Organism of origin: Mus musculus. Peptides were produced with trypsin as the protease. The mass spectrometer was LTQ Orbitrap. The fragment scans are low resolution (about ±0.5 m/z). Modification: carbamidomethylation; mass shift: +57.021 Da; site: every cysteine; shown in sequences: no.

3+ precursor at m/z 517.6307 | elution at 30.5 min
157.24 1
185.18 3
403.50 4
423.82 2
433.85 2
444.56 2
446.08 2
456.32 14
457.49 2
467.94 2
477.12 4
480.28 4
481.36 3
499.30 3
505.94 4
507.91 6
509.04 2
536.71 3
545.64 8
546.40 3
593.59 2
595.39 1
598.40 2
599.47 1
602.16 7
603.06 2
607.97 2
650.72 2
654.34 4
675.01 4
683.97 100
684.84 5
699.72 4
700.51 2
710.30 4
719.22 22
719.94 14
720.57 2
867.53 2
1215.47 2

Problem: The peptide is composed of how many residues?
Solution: 13 residues.

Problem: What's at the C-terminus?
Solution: Lysine, written K.

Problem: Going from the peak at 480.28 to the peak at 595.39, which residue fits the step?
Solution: Gap: 115.11 | Match: aspartate (D) | Residue mass: 115.03

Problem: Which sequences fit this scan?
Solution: LAYLHSHK(+6)DEVVK(+6) (prob. 0.99)

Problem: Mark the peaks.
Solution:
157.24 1 unknown
185.18 3 b2+
403.50 4 unknown
423.82 2 unknown
433.85 2 unknown
444.56 2 unknown
446.08 2 unknown
456.32 14 y11+++
457.49 2 unknown
467.94 2 unknown
477.12 4 y8++
480.28 4 y4+
481.36 3 unknown
499.30 3 unknown
505.94 4 unknown
507.91 6 unknown
509.04 2 unknown
536.71 3 unknown
545.64 8 y9++
546.40 3 unknown
593.59 2 unknown
595.39 1 y5+
598.40 2 unknown
599.47 1 unknown
602.16 7 y10++
603.06 2 unknown
607.97 2 unknown
650.72 2 unknown
654.34 4 unknown
675.01 4 y11-H2O++
683.97 100 y11++
684.84 5 unknown
699.72 4 unknown
700.51 2 unknown
710.30 4 y12-H2O++
719.22 22 y12++
719.94 14 unknown
720.57 2 unknown
867.53 2 unknown
1215.47 2 unknown

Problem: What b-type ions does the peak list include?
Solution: b2.

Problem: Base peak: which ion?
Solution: mz=683.97; ion=y11++; description=the last 11 residues (YLHSHKDEVVK), charge 2+

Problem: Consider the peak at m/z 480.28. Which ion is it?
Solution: That's y4+ at m/z 480.28, in other words the last 4 residues (EVVK), charge 1+.